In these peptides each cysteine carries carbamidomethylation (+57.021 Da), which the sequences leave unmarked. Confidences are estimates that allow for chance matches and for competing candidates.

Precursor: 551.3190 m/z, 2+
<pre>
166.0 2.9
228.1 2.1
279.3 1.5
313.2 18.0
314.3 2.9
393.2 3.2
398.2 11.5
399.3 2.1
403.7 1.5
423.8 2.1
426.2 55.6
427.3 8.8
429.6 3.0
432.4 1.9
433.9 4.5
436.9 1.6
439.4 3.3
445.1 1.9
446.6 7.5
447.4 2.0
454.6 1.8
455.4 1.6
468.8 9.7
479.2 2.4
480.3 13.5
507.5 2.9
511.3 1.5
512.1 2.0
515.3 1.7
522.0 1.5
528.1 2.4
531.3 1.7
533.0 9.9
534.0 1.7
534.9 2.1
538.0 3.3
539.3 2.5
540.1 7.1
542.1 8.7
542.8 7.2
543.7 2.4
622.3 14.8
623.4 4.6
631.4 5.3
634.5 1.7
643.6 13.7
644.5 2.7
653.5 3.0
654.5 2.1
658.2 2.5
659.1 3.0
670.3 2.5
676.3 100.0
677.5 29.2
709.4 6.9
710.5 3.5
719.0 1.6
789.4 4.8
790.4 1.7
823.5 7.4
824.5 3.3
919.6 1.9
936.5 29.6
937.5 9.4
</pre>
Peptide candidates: {"IAQIPVSNLF": "very high, 99%"}
Mods: none; Molecular formula: C52H84N12O14; Precursor mass error: +0.4 ppm; Matched intensity: 70%; Cleavages seen: 6 of 9; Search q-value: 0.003; Measured neutral mass: 1100.623 Da; Order taken from the database: I1-Q3, P5-V6
Annotation: y1 (166.0) | b3 (313.2) | y3 (393.2) | a4 (398.2) | b4 (426.2) | b4 isotope (427.3) | y4 (480.3) | parent-H2O^2+ (542.1) | b6 (622.3) | b6 isotope (623.4) | y6 (676.3) | y6 isotope (677.5) | b7 (709.4) | b7 isotope (710.5) | y7 (789.4) | y7 isotope (790.4) | b8 (823.5) | b8 isotope (824.5) | b9 (936.5) | b9 isotope (937.5)

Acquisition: Origin (species): Ceratopteris richardii. Sample details: run type: fraction series; material: frond extract; extract: native extract, size exclusion chromatography. The peptides come from proteins digested with trypsin. Spectrometer: Orbitrap Fusion. MS2 resolution: low (0.5 m/z tolerance).